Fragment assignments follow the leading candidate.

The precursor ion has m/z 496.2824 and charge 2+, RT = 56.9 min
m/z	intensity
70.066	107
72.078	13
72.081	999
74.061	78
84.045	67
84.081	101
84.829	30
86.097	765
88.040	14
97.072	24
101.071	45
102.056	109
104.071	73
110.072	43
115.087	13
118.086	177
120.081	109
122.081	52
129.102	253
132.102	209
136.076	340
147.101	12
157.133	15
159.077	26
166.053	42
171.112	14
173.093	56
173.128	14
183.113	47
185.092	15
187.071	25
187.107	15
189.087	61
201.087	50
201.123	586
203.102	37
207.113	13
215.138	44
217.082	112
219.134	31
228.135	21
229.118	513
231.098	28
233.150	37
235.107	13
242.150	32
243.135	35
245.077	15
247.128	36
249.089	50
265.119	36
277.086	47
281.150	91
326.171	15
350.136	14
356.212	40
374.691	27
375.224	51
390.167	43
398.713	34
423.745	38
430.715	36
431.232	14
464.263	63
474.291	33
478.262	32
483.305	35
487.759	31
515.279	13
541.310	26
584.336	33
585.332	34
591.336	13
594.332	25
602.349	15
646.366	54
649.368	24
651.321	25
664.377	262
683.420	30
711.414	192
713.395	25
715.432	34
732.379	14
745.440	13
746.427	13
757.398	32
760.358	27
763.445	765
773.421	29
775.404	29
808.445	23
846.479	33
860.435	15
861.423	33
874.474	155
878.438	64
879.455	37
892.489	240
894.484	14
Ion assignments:
y(1)	118.086
y(2)	281.150
y(6)	664.377
y(7)	763.445
y(8)	892.489
b(2)	229.118
b(5)	541.310
b(7)	711.414
b(7)++	356.212
b(8)	874.474
a(2)	201.123
a(7)	683.420
a(8)	846.479
internal-VA	171.112
internal-AY-CO	207.113
internal-AY	235.107
immonium V	72.081
immonium E-H2O	84.045
immonium E	102.056
immonium Y	136.076
Sequence: VEVGRVAYV
Match confidence: confident, 99%
Alternative assignments: nothing close
Mods: none; Formula: C45H74N12O13; Mass error: +0.4 ppm; Bond coverage: 6 of 8; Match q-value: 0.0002; From protein: Large ribosomal subunit protein eL14 (RPL14, P50914); Species: Homo sapiens; Observed mass: 990.550 Da; Stretches of unproven order: G4-R5, V6-A7

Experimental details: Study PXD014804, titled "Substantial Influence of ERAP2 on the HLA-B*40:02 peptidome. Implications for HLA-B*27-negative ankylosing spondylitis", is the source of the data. Source organism: Homo sapiens. Recorded for this sample: strain: HMy2.C1R transfected with HLA-B*40:02; material: B lymphoblastoid cells; extract: HLA class I-bound peptides (W6/32 immunoaffinity, acid elution). The peptides under study were measured in the absence of a protease digestion step. Instrument: Q Exactive; fragmentation: HCD.